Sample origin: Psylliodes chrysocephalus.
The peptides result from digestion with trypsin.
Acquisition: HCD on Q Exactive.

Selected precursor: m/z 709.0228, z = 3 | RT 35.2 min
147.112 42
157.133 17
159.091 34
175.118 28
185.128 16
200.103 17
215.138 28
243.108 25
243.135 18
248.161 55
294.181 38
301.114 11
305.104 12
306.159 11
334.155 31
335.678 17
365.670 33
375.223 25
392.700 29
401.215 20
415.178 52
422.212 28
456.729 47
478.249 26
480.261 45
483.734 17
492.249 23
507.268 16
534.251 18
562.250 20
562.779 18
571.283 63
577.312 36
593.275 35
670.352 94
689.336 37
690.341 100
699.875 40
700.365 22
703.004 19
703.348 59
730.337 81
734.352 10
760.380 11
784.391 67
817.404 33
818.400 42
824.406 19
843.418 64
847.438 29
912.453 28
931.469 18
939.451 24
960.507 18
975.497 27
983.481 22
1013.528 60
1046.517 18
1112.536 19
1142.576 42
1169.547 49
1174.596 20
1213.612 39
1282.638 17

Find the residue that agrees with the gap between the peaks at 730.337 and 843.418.
A residue mass of 113.084, that of leucine or isoleucine (L/I), matches the observed gap of 113.081.

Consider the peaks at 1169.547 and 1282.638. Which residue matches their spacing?
The step is 113.091; leucine or isoleucine (L/I) has residue mass 113.084 and matches it.

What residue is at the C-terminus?
Lysine, i.e. K.

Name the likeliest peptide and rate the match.
DRVEAVNQAEGIIHDTETK (confidence 99%)

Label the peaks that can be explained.
670.352 b6
730.337 y6
784.391 b7
843.418 y7
571.283 b5
1013.528 y9
703.348 prec-NH3 3+
248.161 y2
1169.547 b11
456.729 b8 2+
1142.576 y10
147.112 y1
1213.612 y11
593.275 y5
365.670 y6 2+
392.700 b7 2+
422.212 y7 2+
912.453 b8
478.249 y4
243.108 internal NQ
939.451 b17 2+
492.249 b9 2+
983.481 b9
824.406 b15 2+
1112.536 b10
562.779 y10-H2O 2+
1282.638 b12
200.103 internal QA
335.678 b6 2+
483.734 b9-NH3 2+
507.268 y9 2+

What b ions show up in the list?
b5, b6, b7, b8, b9, b10, b11, b12, b15 and b17.

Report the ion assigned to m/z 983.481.
The peak at m/z 983.481 belongs to b9, i.e. the first 9 residues (DRVEAVNQA), charge 1+.